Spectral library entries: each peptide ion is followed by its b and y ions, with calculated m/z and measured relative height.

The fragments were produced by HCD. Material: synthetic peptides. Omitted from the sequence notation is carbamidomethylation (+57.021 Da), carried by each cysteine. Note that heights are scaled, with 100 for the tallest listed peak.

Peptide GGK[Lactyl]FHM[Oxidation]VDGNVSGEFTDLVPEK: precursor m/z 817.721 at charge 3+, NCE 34
115.050 1 b2
147.113 15 y1
187.108 2 y3++
276.155 8 y2
315.166 13 b3
373.208 100 y3
462.235 1 b4
472.277 13 y4
480.716 4 b8++
509.227 1 b9++
566.248 7 b10++
585.361 4 y5
599.294 7 b5
615.782 7 b11++
700.388 7 y6
746.329 7 b6
801.435 11 y7
845.397 10 b7
948.504 10 y8
960.424 9 b8
1017.446 5 b9
1077.546 4 y9
1131.489 22 b10
1134.568 10 y10
1221.600 19 y11
1230.557 6 b11
1317.589 1 b12
1503.653 2 b14

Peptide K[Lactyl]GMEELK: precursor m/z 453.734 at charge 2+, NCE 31
147.113 100 y1
258.145 70 b2
260.197 14 y2
324.139 2 b5++
389.185 6 b3
389.239 79 y3
518.228 3 b4
518.282 5 y4
647.271 4 b5
649.323 9 y5
706.344 24 y6
760.355 2 b6

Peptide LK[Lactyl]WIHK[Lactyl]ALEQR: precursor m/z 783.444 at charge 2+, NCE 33
175.119 26 y1
303.178 42 y2
314.207 93 b2
432.220 11 y3
477.262 35 y7++
500.287 42 b3
533.804 6 y8++
545.304 11 y4
613.371 7 b4
616.341 43 y5
626.844 21 y9++
726.902 21 y10++
750.430 11 b5
816.457 53 y6
950.546 12 b6
953.516 100 y7
1021.583 9 b7
1066.600 48 y8
1134.667 5 b8
1252.680 61 y9

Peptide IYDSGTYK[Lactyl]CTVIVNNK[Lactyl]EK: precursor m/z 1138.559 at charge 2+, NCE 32
147.113 8 y1
276.155 4 y2
277.155 7 b2
392.182 17 b3
476.271 14 y3
479.214 6 b4
536.235 4 b5
590.314 14 y4
704.357 89 y5
800.346 10 b7
803.426 100 y6
900.927 2 b15++
916.510 89 y7
1000.462 5 b8
1015.578 23 y8
1116.626 38 y9
1160.493 4 b9
1360.609 3 b11
1797.905 2 y14

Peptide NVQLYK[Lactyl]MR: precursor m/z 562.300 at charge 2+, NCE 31
175.119 18 y1
214.119 36 b2
306.159 18 y2
335.173 6 y4++
342.177 26 b3
391.715 1 y5++
455.261 4 b4
455.744 1 y6++
475.244 1 b7++
506.276 24 y3
618.325 1 b5
669.339 60 y4
782.423 63 y5
818.441 1 b6
910.482 100 y6
949.481 1 b7
1009.550 1 y7

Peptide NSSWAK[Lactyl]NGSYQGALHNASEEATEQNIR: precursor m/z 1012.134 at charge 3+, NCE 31
175.119 28 y1
202.082 87 b2
288.203 9 y2
289.114 13 b3
475.194 4 b4
530.305 8 y4
546.231 28 b5
746.347 21 b6
749.848 16 y13++
760.395 37 y6
806.390 3 y14++
860.390 8 b7
870.419 39 y16++
934.448 10 y17++
960.474 1 y8
1004.443 15 b9
1015.980 23 y18++
1059.496 11 y19++
1088.007 64 y20++
1089.517 10 y9
1145.028 88 y21++
1176.549 14 y10
1245.086 47 y22++
1247.586 6 y11
1280.605 100 y23++
1352.587 11 b12
1361.629 19 y12
1373.644 5 y24++
1417.160 10 y25++
1611.772 4 y14
1739.831 2 y16

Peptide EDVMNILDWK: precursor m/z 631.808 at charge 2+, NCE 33
147.113 33 y1
245.077 75 b2
333.192 100 y2
344.145 22 b3
448.219 47 y3
561.303 47 y4
674.387 29 y5
788.430 63 y6
919.471 64 y7
930.424 7 b8
1018.539 13 y8

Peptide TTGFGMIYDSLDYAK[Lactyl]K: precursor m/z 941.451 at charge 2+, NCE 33
147.113 30 y1
203.103 19 b2
260.124 14 b3
347.229 59 y2
418.266 33 y3
464.214 10 b5
581.329 50 y4
696.356 31 y5
809.440 18 y6
896.472 42 y7
1011.499 44 y8
1174.563 100 y9
1287.647 54 y10
1418.687 14 y11
1475.709 27 y12

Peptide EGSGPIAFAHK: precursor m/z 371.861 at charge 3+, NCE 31
147.113 37 y1
187.071 5 b2
251.642 12 y4++
284.172 46 y2
287.161 16 y5++
331.125 3 b4
343.703 1 y6++
355.209 49 y3
392.229 55 y7++
420.740 30 y8++
428.178 4 b5
464.256 5 y9++
492.767 4 y10++
502.277 61 y4
541.262 3 b6
573.314 100 y5
686.398 31 y6
783.451 5 y7
840.473 1 y8

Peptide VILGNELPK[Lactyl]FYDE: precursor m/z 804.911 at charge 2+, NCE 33
148.060 44 y1
213.160 51 b2
263.087 100 y2
326.244 11 b3
383.265 4 b4
492.240 6 y7++
497.308 6 b5
573.219 6 y4
626.351 61 b6
739.435 39 b7
773.335 4 y5
836.488 2 b8
870.388 45 y6
1036.604 12 b9
1183.672 5 b10

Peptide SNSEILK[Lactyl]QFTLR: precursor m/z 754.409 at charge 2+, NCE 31
175.119 64 y1
202.082 100 b2
288.203 28 y2
289.114 27 b3
389.251 47 y3
418.157 39 b4
432.751 6 y6++
531.241 17 b5
536.319 27 y4
545.835 12 y8++
560.288 2 b9++
610.356 4 y9++
664.378 80 y5
667.354 7 b11++
864.494 87 y6
977.578 100 y7
1090.662 69 y8
1119.568 2 b9
1219.704 14 y9
1306.737 26 y10

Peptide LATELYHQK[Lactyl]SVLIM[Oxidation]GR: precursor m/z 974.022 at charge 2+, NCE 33
175.119 100 y1
185.128 98 b2
232.140 47 y2
415.219 60 b4
628.843 57 y10++
828.425 53 b7
956.484 78 b8
991.560 67 y8
1119.619 50 y9
1256.678 98 y10